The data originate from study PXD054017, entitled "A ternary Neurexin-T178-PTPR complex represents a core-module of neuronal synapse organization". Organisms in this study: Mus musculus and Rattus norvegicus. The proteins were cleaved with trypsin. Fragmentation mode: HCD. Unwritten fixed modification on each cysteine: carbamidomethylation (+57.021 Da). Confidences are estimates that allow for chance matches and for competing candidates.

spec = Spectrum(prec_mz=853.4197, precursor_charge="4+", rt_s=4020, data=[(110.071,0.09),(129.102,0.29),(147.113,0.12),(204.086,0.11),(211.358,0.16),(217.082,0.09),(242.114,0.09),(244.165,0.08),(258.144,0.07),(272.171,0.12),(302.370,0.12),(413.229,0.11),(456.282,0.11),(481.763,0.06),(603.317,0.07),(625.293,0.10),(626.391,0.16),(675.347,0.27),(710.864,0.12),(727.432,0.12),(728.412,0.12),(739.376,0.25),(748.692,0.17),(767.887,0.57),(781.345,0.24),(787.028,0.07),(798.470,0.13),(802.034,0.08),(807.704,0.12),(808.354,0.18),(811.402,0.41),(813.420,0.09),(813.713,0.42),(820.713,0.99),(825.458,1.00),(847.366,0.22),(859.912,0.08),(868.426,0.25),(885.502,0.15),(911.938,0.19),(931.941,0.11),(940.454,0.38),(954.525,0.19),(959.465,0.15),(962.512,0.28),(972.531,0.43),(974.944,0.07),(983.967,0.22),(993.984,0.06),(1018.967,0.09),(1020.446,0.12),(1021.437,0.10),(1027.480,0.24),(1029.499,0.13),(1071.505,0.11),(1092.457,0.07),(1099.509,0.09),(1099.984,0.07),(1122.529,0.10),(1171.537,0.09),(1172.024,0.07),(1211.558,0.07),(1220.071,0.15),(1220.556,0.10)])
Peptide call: KVLDGLTASSPGSGSSSGSNSGGAGSGSVHPGGTAGLPR
Certainty: almost certain
Modifications: none | Molecular formula: C138H228N46O55 | Calculated monoisotopic mass: 3409.6458 Da | Precursor mass error: +1.1 ppm | Share of listed intensity explained: 63% | Cleavages seen: 23 of 38 | Species: Mus musculus
Fragment assignments:
ion	m/z
y(2)	272.171
y(8)	728.412
y(9)	825.458
y(9)^2	413.229
y(10)	962.512
y(10)^2	481.763
y(13)^2	603.317
y(15)^2	675.347
y(16)^2	710.864
y(17)^2	739.376
y(18)^2	767.887
y(19)^2	811.402
y(20)^2	868.426
y(21)^2	911.938
y(22)^2	940.454
y(23)^2	983.967
y(24)^2	1027.480
y(26)^2	1099.509
y(28)^2	1171.537
y(29)^2	1220.071
y(29)^3	813.713
b(4)	456.282
b(6)	626.391
b(7)	727.432
b(8)	798.470
b(9)	885.502
b(10)	972.531
y(20)-17^2	859.912
y(22)-17^2	931.941
y(24)-17^2	1018.967
y(29)-17^2	1211.558
b(10)-18	954.525
int(SPG)	242.114
Imm-H	110.071
y(28)^2 isotope	1172.024
y(29)^2 isotope	1220.556